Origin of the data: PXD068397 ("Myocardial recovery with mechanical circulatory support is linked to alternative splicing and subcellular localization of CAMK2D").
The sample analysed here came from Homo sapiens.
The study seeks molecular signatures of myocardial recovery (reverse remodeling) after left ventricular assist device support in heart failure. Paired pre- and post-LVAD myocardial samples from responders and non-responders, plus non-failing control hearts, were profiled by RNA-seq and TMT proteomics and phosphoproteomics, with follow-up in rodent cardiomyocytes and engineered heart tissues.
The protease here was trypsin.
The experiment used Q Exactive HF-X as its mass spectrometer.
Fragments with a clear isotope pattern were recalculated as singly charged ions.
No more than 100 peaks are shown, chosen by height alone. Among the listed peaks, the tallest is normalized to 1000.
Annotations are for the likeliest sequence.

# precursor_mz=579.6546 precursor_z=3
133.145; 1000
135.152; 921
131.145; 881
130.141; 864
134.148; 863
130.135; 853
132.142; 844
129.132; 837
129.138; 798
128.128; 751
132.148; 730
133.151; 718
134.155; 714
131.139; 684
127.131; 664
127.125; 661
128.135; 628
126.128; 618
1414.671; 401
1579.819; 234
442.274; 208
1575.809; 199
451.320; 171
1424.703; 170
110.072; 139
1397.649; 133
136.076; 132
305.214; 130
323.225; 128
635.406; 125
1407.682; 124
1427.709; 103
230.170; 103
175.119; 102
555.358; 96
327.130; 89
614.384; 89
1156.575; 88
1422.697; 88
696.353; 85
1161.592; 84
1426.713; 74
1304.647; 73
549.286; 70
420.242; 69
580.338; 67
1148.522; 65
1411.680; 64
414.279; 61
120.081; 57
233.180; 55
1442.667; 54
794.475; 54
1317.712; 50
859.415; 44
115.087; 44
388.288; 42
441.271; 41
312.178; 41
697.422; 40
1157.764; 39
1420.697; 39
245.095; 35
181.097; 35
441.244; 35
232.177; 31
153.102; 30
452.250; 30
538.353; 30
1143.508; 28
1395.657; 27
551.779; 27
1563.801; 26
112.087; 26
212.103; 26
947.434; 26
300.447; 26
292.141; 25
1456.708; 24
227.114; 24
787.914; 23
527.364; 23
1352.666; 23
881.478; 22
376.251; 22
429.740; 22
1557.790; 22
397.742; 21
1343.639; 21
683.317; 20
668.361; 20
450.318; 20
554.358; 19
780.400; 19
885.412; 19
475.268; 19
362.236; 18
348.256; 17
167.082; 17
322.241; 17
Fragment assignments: 451.32 (y1 +K[TMTpro]) | 538.35 (y2 +S) | 635.41 (y3 +P) | 1317.71 (y8) | 420.24 (b1 +[TMTpro]-D) | 549.29 (b2 +E) | 696.35 (b3 +F) | 859.42 (b4 +Y) | 551.78 (b6++ +SR) | 668.36 (a3) | 112.09 (R-NH3 immonium) | 120.08 (F immonium) | 136.08 (Y immonium) | 305.21 (whole tag) | 126.13 (reporter) | 127.13 (reporter) | 127.13 (reporter) | 128.13 (reporter) | 128.14 (reporter) | 129.13 (reporter) | 129.14 (reporter) | 130.14 (reporter) | 130.14 (reporter) | 131.14 (reporter) | 131.15 (reporter) | 132.14 (reporter) | 132.15 (reporter) | 133.15 (reporter) | 133.15 (reporter) | 134.15 (reporter) | 134.16 (reporter) | 135.15 (reporter)
Best match: [TMTpro]-DEFYSRPSK[TMTpro]
Estimated confidence: firm, 99%
Next best: none
PTMs: a TMTpro tag on the N-terminus and a TMTpro tag on K9 | Theoretical neutral mass: 1735.9390 Da | Error: +1.7 ppm | Share of listed intensity explained: 78% | Organism: Homo sapiens | Order not shown by the fragments: S5-R6